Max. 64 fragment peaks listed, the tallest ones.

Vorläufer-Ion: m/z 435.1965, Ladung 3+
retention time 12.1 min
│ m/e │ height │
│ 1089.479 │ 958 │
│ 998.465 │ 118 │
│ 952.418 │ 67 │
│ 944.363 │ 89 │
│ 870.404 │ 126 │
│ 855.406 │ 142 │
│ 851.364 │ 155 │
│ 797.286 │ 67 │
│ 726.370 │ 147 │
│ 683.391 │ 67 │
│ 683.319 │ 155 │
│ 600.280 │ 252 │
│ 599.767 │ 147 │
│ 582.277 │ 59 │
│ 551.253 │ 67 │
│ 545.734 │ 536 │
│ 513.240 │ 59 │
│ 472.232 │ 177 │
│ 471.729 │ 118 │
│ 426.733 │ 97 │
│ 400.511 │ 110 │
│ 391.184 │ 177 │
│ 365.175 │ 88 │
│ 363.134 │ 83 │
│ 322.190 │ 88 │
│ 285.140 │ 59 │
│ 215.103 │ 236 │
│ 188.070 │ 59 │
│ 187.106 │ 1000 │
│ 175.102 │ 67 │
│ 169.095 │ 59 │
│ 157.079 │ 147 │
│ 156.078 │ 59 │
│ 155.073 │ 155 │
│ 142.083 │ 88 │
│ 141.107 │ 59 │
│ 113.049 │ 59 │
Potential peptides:
  DVM(+15.99)SETHGHFK, 85%
Formula: C55H82N16O19S
Precursor mass error: +1.1 ppm
Precursor neutral mass: 1302.568 Da
Peak labels:
- 187.106: a2
- 215.103: b2
- 471.729: y8++
- 726.370: y6
- 855.406: y7
- 1089.479: y9

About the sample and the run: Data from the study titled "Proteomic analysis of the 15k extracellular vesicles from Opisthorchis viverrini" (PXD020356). The material is from Opisthorchis viverrini. The study characterises the proteome of the larger extracellular vesicles (microvesicles pelleting at 15,000 g) released by the liver fluke Opisthorchis viverrini. Vesicles were split into surface-exposed peptides, luminal cargo and membrane-associated proteins, and each fraction was analysed by LC-MS/MS. Recorded for this sample: material: extracellular vesicles pelleting at 15,000 g (microvesicles); extract: EV cargo (luminal) proteins. Protein cleavage by trypsin. Data acquired on TripleTOF 6600.